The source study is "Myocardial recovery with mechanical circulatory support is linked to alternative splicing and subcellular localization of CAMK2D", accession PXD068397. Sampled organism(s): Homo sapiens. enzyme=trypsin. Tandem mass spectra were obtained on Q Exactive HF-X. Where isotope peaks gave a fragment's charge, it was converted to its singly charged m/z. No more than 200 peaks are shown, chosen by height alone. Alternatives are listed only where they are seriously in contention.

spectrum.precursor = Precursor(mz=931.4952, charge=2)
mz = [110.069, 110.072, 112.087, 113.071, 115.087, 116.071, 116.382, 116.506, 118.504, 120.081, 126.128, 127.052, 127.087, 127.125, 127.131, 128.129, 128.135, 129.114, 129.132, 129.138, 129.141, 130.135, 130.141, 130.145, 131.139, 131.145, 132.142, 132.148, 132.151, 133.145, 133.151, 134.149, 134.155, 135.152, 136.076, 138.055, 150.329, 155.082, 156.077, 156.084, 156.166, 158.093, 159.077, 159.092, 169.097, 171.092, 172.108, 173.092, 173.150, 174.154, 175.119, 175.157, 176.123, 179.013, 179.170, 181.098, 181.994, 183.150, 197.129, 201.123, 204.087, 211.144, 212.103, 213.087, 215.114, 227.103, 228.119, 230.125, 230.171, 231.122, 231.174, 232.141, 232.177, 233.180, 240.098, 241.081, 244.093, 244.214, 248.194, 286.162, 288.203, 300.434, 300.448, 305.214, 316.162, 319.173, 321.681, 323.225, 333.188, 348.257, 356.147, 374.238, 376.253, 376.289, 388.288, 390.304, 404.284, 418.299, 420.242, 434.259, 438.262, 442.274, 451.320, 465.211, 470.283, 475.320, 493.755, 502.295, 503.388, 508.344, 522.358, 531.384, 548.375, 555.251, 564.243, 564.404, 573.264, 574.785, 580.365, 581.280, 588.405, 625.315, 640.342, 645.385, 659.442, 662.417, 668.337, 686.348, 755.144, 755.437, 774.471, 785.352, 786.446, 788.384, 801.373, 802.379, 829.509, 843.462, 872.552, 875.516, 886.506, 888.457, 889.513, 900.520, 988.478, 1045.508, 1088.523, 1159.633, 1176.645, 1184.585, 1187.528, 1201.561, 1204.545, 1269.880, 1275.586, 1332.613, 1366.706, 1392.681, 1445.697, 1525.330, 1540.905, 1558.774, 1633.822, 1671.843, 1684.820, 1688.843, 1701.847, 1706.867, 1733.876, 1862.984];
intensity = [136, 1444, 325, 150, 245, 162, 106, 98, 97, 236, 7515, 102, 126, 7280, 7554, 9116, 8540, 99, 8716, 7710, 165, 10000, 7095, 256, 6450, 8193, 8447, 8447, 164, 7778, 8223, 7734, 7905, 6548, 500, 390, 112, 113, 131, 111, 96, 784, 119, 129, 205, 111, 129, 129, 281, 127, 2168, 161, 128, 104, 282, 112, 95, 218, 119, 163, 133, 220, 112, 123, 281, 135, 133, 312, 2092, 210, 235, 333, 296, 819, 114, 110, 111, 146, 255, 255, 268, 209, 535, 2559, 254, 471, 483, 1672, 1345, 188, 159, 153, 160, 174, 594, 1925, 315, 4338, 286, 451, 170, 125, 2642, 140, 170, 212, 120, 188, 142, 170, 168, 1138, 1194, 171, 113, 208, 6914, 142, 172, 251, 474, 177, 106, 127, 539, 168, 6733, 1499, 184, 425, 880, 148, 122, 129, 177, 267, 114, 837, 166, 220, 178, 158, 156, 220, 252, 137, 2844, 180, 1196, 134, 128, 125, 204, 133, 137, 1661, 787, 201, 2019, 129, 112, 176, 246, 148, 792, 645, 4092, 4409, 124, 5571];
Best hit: (+304.21)-ILGADTSVDLE(-18.01)ETGR
Reliability: 0.45
Competing matches: (+304.21)-ILGADTSVDLEE(-18.01)TGR [0.45]
The doubt is over which residue is modified.
Precursor neutral mass: 1860.976 Da
Peak identities for the leading candidate: 112.09 is R-NH3 immonium, 126.13 is reporter, 127.13 is reporter, 127.13 is reporter, 128.13 is reporter, 128.14 is reporter, 129.11 is R immonium, 129.13 is reporter, 129.14 is reporter, 129.14 is reporter, 130.14 is reporter, 130.14 is reporter, 130.15 is reporter, 131.14 is reporter, 131.15 is reporter, 132.14 is reporter, 132.15 is reporter, 132.15 is reporter, 133.15 is reporter, 133.15 is reporter, 134.15 is reporter, 134.16 is reporter, 135.15 is reporter, 158.09 is y1-NH3+, 159.08 is internal TG, 175.12 is y1+, 176.12 is y1+ iso1, 213.09 is internal E(-18.01)E-CO, 215.11 is y2-NH3+, 232.14 is y2+, 241.08 is internal E(-18.01)E, 244.09 is internal GAD, 305.21 is whole tag, 316.16 is y3-NH3+, 333.19 is y3+, 390.30 is a1+, 418.30 is b1+, 503.39 is a2+, 531.38 is b2+, 555.25 is y5-H2O+, 573.26 is y5+, 588.41 is b3+, 659.44 is b4+, 668.34 is y6-H2O+, 686.35 is y6+, 774.47 is b5+, 801.37 is y7+, 875.52 is b6+, 1088.52 is y10+, 1176.65 is b9+